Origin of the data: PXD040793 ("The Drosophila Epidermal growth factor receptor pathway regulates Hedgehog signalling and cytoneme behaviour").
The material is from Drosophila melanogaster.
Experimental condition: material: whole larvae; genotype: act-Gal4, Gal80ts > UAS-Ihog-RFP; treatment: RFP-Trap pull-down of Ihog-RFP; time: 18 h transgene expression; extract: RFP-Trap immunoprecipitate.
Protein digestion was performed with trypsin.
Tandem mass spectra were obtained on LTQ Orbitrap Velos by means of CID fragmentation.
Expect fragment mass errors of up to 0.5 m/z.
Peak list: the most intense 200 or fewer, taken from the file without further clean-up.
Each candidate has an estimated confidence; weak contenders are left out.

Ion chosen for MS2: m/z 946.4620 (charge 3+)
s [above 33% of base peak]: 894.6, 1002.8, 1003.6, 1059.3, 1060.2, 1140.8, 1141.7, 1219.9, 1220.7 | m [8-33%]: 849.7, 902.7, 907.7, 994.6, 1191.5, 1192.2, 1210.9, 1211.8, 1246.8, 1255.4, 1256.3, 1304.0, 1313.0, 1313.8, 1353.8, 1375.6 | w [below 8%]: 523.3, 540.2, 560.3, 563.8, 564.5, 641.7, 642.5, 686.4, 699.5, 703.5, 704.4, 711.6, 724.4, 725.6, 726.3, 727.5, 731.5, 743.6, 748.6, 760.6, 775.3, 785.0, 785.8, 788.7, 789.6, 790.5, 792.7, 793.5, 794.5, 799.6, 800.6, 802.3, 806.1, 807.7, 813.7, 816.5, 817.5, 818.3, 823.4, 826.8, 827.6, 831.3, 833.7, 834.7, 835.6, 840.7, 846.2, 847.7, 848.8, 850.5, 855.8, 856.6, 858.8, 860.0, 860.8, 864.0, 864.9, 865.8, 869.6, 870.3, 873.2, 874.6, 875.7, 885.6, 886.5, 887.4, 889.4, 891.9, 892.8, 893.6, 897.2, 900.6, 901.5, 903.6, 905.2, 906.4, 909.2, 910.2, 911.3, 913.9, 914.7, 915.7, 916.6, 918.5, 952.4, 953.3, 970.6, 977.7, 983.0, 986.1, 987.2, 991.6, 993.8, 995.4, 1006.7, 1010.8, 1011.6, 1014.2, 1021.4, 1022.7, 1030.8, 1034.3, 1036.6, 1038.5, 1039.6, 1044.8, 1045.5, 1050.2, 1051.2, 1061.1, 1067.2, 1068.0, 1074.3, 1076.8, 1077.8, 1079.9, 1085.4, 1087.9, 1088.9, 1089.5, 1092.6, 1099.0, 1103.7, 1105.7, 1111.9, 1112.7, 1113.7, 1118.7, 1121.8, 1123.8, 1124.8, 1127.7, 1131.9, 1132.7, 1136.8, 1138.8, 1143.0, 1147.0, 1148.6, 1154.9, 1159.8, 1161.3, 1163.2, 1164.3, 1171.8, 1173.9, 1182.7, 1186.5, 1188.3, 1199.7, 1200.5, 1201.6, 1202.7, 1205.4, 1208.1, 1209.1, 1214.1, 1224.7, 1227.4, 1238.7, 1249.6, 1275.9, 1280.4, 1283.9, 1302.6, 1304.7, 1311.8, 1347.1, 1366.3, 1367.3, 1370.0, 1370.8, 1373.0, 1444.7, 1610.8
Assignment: VNDAGTYIC[Carbamidomethyl]FQD[Carbamidomethyl]NGVRPALEHYIK
Match confidence: 70%
Next best: another sequence or form 30%
Observed mass: 2836.364 Da
Annotation: 1059.3 y17++ | 1002.8 y16++ | 1140.8 y18++ | 1219.9 y20++ | 1191.5 y19++ | 1313.0 y22++ | 1255.4 y21++ | 1210.9 y20-H2O++ or y20-NH3++ | 907.7 y23-H2O+++ | 1304.0 y22-H2O++ or y22-NH3++ | 994.6 b9 | 970.6 y8 | 560.3 y4 | 995.4 b9 isotope